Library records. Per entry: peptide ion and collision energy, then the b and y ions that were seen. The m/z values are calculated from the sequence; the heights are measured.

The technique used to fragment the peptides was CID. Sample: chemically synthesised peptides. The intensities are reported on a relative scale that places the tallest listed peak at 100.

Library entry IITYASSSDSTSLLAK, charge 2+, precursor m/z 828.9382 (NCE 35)
328.223:5% b3
331.234:10% y3
444.318:6% y4
461.248:1% y9++
491.286:3% b4
531.350:11% y5
548.280:1% y11++
562.324:16% b5
583.799:2% y12++
632.398:12% y6
649.356:8% b6
665.330:6% y13++
715.854:43% y14++
719.430:19% y7
736.388:7% b7
772.396:3% y15++
823.420:1% b8
834.457:10% y8
921.489:52% y9
938.447:7% b9
1008.521:50% y10
1025.479:5% b10
1095.553:100% y11
1126.526:3% b11
1166.590:50% y12
1213.558:5% b12
1326.642:6% b13
1329.653:17% y13
1430.701:28% y14
1439.726:12% b14
1510.764:8% b15

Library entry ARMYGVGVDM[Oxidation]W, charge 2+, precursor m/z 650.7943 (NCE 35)
205.097:6% y1
228.146:4% b2
352.133:15% y2
359.186:4% b3
368.184:1% b7++
417.718:1% b8++
467.159:42% y3
475.232:3% b9++
522.249:33% b4
548.749:25% b10++
566.228:5% y4
579.271:12% b5
615.276:1% y10++
623.249:69% y5
678.339:100% b6
722.318:9% y6
735.361:9% b7
779.339:26% y7
834.429:71% b8
942.403:5% y8
949.456:22% b9
1073.443:10% y9
1096.491:30% b10

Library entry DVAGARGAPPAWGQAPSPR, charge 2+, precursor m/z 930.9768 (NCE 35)
272.172:1% y2
286.140:1% b3
343.161:1% b4
359.204:1% y3
398.209:1% b9++
414.198:1% b5
456.257:3% y4
482.254:1% b11++
485.249:1% y9++
527.294:1% y5
533.775:1% y10++
570.299:3% b6
575.294:1% b12++
582.301:5% y11++
603.804:1% b13++
617.820:1% y12++
627.321:1% b7
646.331:1% y13++
655.352:1% y6
667.834:1% b14++
698.358:6% b8
703.352:1% b15++
712.374:3% y7
724.381:1% y14++
751.879:1% b16++
759.900:2% y15++
788.411:2% y16++
795.395:1% b17++
795.411:1% b9
823.929:4% y17++
843.921:1% b18++
873.463:100% y18++
892.464:1% b10
898.453:3% y8
963.501:2% b11
969.490:1% y9
1066.543:3% y10
1149.580:2% b12
1163.596:24% y11
1206.601:1% b13
1234.633:3% y12
1291.654:12% y13
1334.660:2% b14
1405.697:7% b15
1447.755:1% y14
1502.750:1% b16
1518.792:1% y15
1575.814:1% y16
1589.782:2% b17
1686.835:1% b18

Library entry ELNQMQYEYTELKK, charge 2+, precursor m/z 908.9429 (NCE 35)
275.208:5% y2
357.177:4% b3
388.292:15% y3
485.235:7% b4
517.334:12% y4
537.279:1% y8++
601.309:1% y9++
616.276:10% b5
618.382:28% y5
666.829:4% y10++
730.858:12% y11++
744.334:9% b6
781.445:54% y6
787.880:100% y12++
835.890:5% b13++
844.422:29% y13++
910.488:2% y7
1036.440:9% b8
1073.551:96% y8
1199.504:6% b9
1201.610:77% y9
1300.551:4% b10
1332.650:66% y10
1429.594:6% b11
1460.709:14% y11
1542.678:9% b12
1574.752:7% y12
1670.773:3% b13
1687.836:1% y13

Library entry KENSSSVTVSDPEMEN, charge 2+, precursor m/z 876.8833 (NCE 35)
258.145:1% b2
262.103:1% y2
372.188:2% b3
393.144:5% y3
417.204:1% b8++
459.220:1% b4
510.254:1% b10++
522.186:1% y4
546.252:2% b5
616.294:1% b12++
619.239:66% y5
633.284:7% b6
680.815:3% b13++
732.352:62% b7
734.266:37% y6
746.335:7% b14++
810.857:27% b15++
821.298:100% y7
833.400:34% b8

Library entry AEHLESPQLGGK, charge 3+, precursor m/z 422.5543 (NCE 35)
131.081:1% y3++
147.113:2% y1
187.624:3% y4++
201.087:2% b2
204.134:3% y2
226.119:8% b4++
261.156:41% y3
290.640:10% b5++
300.179:100% y6++
334.156:33% b6++
338.146:5% b3
343.695:33% y7++
374.240:90% y4
382.682:20% b7++
408.217:3% y8++
446.712:42% b8++
451.230:3% b4
464.759:2% y9++
502.298:17% y5
503.254:56% b9++
531.764:9% b10++
533.288:6% y10++
560.275:4% b11++
580.273:30% b5
597.809:4% y11++
599.351:31% y6
667.305:44% b6
686.383:6% y7
764.357:1% b7
892.416:8% b8
928.510:1% y9

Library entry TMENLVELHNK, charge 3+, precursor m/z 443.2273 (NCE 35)
131.081:1% y2++
147.113:3% y1
233.095:11% b2
256.153:2% y4++
261.156:4% y2
320.674:2% y5++
362.138:1% b3
370.208:3% y6++
398.215:7% y3
476.181:1% b4
483.772:8% y8++
511.299:4% y4
534.263:4% b9++
548.293:100% y9++
589.265:7% b5
591.285:2% b10++
613.814:20% y10++
640.341:11% y5
688.333:2% b6
739.410:5% y6
817.376:1% b7
852.494:1% y7
966.537:1% y8

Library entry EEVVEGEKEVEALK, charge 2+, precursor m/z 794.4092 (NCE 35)
259.092:8% b2
260.197:5% y2
331.234:13% y3
358.161:14% b3
408.745:1% y7++
457.229:4% b4
460.277:9% y4
473.266:1% y8++
501.777:7% y9++
515.240:1% b9++
559.345:15% y5
564.775:1% b10++
566.298:9% y10++
586.272:6% b5
615.832:56% y11++
629.296:3% b11++
643.293:3% b6
665.367:59% y12++
688.388:19% y6
721.357:1% b13++
729.888:18% y13++
772.336:7% b7
816.483:25% y7
900.431:5% b8
945.525:13% y8
1002.547:100% y9
1029.474:10% b9
1128.542:9% b10
1131.589:71% y10
1230.658:33% y11
1257.584:15% b11
1328.622:13% b12
1329.726:11% y12
1441.706:15% b13
1458.769:1% y13

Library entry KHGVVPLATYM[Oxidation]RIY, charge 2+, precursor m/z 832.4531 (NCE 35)
266.161:4% b2
295.165:1% y2
323.183:1% b3
366.232:1% b7++
422.251:3% b4
451.266:1% y3
452.274:1% b9++
467.229:1% y7++
521.319:16% b5
533.806:1% b10++
572.297:2% y9++
598.302:1% y4
618.372:2% b6
621.831:1% y10++
671.365:1% y11++
685.374:4% b12++
699.876:1% y12++
731.456:2% b7
741.916:42% b13++
761.365:3% y5
768.406:100% y13++
802.493:7% b8
862.413:4% y6
903.541:2% b9
933.450:5% y7
1046.534:1% y8
1066.604:1% b10
1143.587:47% y9
1242.655:11% y10
1341.724:3% y11
1369.741:1% b12
1398.745:17% y12
1535.804:1% y13

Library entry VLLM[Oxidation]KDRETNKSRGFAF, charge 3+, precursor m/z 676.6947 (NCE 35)
213.160:8% b2
237.123:1% y2
299.161:1% y5++
301.191:1% b5++
326.244:4% b3
384.192:1% y3
406.724:3% y7++
436.755:2% b7++
441.213:1% y4
463.746:4% y8++
473.279:3% b4
501.276:6% b8++
514.270:10% y9++
551.800:4% b9++
578.791:12% y10++
601.374:5% b5
608.821:8% b10++
656.841:48% y11++
684.346:17% y6
714.355:28% y12++
716.385:13% b12++
716.401:13% b6
778.402:39% y13++
794.435:7% b13++
812.441:11% y7
822.946:2% b14++
851.920:53% y14++
872.502:2% b7
896.480:8% b15++
908.462:100% y15++
926.484:8% y8
931.999:21% b16++
965.004:9% y16++
1001.545:5% b8
1027.532:4% y9
1102.593:1% b9
1156.575:1% y10
1216.635:1% b10
1312.676:1% y11
1344.730:1% b11
1427.703:1% y12

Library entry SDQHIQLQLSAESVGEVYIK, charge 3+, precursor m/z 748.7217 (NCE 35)
212.134:1% y3++
260.197:6% y2
291.138:1% b5++
326.189:4% y5++
331.125:3% b3
355.167:5% b6++
404.234:3% y7++
423.260:21% y3
468.184:6% b4
512.271:9% y9++
522.329:18% y4
532.280:14% b9++
581.268:8% b5
591.306:10% y11++
611.315:20% b11++
647.848:11% y12++
651.371:34% y5
675.836:31% b12++
708.393:100% y6
709.326:42% b6
711.877:31% y13++
719.352:40% b13++
768.886:27% b14++
797.397:20% b15++
807.461:21% y7
822.410:10% b7
832.449:5% y15++
861.918:16% b16++
894.493:32% y8
911.453:47% b17++
950.469:15% b8
957.520:14% y17++
992.984:25% b18++
1021.549:7% y18++
1023.536:19% y9
1063.553:8% b9
1094.573:11% y10
1150.585:4% b10
1181.605:7% y11
1221.622:3% b11
1294.689:3% y12
1350.665:4% b12
1422.747:1% y13
1535.832:1% y14
1536.765:1% b14

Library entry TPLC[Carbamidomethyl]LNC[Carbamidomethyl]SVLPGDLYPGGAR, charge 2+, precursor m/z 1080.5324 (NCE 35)
360.199:1% y4
457.252:26% y5
472.222:1% b4
558.296:1% y11++
585.307:2% b5
620.315:9% y6
651.346:1% y13++
699.349:3% b6
731.361:1% y14++
733.399:11% y7
788.383:1% y15++
844.925:1% y16++
848.426:1% y8
859.380:2% b7
905.448:4% y9
946.412:3% b8
981.482:2% y18++
1002.500:100% y10
1030.009:2% y19++
1045.480:11% b9
1115.584:31% y11
1158.565:29% b10
1214.653:3% y12
1255.617:1% b11
1301.685:6% y13
1312.639:1% b12
1427.666:4% b13
1461.715:6% y14
1540.750:4% b14
1575.758:6% y15
1688.842:2% y16
1703.813:12% b15
1800.866:1% b16
1848.873:1% y17
1857.887:1% b17
1961.957:1% y18
1985.946:1% b19